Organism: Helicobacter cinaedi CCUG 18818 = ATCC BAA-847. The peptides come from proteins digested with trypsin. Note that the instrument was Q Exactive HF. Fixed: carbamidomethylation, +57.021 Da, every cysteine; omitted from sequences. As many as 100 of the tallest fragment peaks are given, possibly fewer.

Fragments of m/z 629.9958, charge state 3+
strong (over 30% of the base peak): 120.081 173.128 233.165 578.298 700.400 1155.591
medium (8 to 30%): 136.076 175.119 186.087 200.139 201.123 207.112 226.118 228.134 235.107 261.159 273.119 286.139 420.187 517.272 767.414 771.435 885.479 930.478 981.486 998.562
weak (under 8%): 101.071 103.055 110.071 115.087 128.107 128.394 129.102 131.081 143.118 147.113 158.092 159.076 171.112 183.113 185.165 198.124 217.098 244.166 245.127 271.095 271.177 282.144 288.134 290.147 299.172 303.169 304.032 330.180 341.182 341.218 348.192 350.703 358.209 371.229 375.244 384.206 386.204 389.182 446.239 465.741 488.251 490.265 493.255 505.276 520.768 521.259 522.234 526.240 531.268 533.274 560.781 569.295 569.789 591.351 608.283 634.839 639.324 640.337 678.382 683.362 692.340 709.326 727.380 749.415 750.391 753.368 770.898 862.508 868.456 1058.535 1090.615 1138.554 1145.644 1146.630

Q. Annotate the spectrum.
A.
175.119  y(1) +R
290.147  y(2) +D
517.272  y(4) +NL
767.414  y(6) +HL
930.478  y(7) +Y
465.741  y(7)++
1058.535  y(8) +Q
1155.591  y(9) +P
578.298  y(9)++
634.839  y(10)++ +I
727.380  y(12)++ +AN
770.898  y(13)++ +S
201.123  b(2) +SL
348.192  b(3) +F
158.092  y(1)-NH3
273.119  y(2)-NH3
386.204  y(3)-NH3
750.391  y(6)-NH3
520.768  y(8)-H2O++
521.259  y(8)-NH3++
1138.554  y(9)-NH3
569.295  y(9)-H2O++
569.789  y(9)-NH3++
183.113  b(2)-H2O
330.180  b(3)-H2O
488.251  b(5)-H2O
173.128  a(2)
131.081  internal SA-CO
159.076  internal SA
186.087  internal AN
198.124  internal PQ-CO
200.139  internal NI-CO
207.112  internal FS-CO
217.098  internal FS-H2O
226.118  internal PQ
228.134  internal NI
233.165  internal LF-CO
235.107  internal FS
261.159  internal LF
299.172  internal ANI
341.218  internal LNL
389.182  internal PQY
420.187  internal FSAN
526.240  internal PQYH
639.324  internal PQYHL
753.368  internal PQYHLN
101.071  imm. Q
110.071  imm. H
120.081  imm. F
136.076  imm. Y

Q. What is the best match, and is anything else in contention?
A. SLFSANIPQYHLNLDR (prob. 99%)
Further peaks fit a co-eluting peptide: VADIIASPFLSK [z=2] - y(1) 147.113, b(2) 171.112, b(3) 286.139, y(5) 591.351, y(6) 678.382, y(7) 749.415, y(8) 862.508, y(10) 1090.615